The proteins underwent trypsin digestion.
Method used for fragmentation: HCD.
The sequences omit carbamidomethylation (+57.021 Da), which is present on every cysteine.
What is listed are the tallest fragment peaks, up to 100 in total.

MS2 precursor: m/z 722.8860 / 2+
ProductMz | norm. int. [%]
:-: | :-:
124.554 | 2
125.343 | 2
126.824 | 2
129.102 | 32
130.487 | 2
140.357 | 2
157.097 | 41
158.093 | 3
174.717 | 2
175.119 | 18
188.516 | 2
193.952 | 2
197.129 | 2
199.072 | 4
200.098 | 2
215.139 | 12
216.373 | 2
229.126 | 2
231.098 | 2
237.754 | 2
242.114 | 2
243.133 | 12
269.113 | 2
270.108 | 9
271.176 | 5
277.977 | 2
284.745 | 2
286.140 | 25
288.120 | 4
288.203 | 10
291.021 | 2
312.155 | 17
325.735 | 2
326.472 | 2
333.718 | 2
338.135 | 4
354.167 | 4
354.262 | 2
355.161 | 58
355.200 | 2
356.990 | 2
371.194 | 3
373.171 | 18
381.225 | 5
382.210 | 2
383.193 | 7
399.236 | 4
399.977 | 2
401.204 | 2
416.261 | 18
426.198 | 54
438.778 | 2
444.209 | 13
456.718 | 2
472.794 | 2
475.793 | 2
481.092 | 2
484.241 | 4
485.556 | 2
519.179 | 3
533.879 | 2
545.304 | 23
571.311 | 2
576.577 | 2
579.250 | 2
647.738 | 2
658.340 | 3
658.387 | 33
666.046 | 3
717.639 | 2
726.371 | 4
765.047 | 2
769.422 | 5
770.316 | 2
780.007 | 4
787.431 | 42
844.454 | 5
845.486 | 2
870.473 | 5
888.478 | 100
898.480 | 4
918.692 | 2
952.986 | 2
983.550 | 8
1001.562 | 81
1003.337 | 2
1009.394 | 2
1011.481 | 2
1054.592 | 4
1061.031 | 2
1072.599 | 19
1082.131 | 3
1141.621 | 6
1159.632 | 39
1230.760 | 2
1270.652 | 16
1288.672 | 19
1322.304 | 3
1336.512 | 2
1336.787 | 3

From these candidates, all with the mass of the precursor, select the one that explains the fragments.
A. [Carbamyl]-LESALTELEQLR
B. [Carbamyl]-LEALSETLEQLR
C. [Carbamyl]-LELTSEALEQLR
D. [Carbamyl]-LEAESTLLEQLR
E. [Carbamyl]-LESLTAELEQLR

A, that is, [Carbamyl]-LESALTELEQLR. Series b and y, matched ions: 17 for A, 11 for B, 10 for C, 10 for D and 14 for E.

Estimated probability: 99%
Assigned peaks: 175.119 y1, 288.203 y2, 416.261 y3, 545.304 y4, 658.387 y5, 787.431 y6, 888.478 y7, 1001.562 y8, 1072.599 y9, 1159.632 y10, 1288.672 y11, 157.097 b1, 286.140 b2, 373.171 b3, 444.209 b4, 658.340 b6, 1270.652 b11, 158.093 y1-NH3, 271.176 y2-NH3, 399.236 y3-NH3, 769.422 y6-H2O, 870.473 y7-H2O, 983.550 y8-H2O, 1054.592 y9-H2O, 1141.621 y10-H2O, 571.311 y10-H2O^2+, 355.161 b3-H2O, 426.198 b4-H2O, 129.102 a1, 197.129 int LT-H2O, 215.139 int LT, 231.098 int TE, 243.133 int EL, 270.108 int ESA-H2O, 288.120 int ESA, 371.194 int LEQ, 401.204 int ESAL